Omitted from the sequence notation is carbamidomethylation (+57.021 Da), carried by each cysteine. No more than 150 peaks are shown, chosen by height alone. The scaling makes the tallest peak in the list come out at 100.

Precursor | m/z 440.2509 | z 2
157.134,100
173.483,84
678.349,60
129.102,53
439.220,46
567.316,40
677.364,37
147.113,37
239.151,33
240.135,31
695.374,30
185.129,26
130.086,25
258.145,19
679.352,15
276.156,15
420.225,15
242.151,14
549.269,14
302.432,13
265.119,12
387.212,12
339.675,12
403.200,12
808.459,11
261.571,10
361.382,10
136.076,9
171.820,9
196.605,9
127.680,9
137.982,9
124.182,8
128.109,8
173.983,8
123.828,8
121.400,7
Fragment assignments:
y1 +K	147.113
y2 +E	276.156
y4 +KY	567.316
y5 +Q	695.374
y6 +L	808.459
b2 +AL	185.129
y1-H2O	129.102
y1-NH3	130.086
y2-H2O	258.145
y5-H2O	677.364
y5-NH3	678.349
y5-NH3^2	339.675
a2	157.134
internal LQ	242.151
internal QKY	420.225
internal QKYE	549.269
imm. Y	136.076
y5-NH3 isotope	679.352
Potential peptides:
* ALQKYEK 98%
Modified residues: none
Molecular formula: C40H66N10O12
Monoisotopic mass: 878.4862 Da
Mass error: +1.2 ppm
Matched intensity: 61%
Bond coverage: 5 of 6
Protein: T-complex protein 1 subunit epsilon (CCT5, P48643)
Neutral mass: 878.487 Da

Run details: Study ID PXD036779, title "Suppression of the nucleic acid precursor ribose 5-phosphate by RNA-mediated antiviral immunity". The sample material stems from Homo sapiens. Experimental condition: strain: HEK293 (PKR suppressed); material: cells; time: 48 h after transfection; extract: GFP-Trap pull-down, tryptic digest. Protein cleavage by trypsin. MS used: Orbitrap Fusion.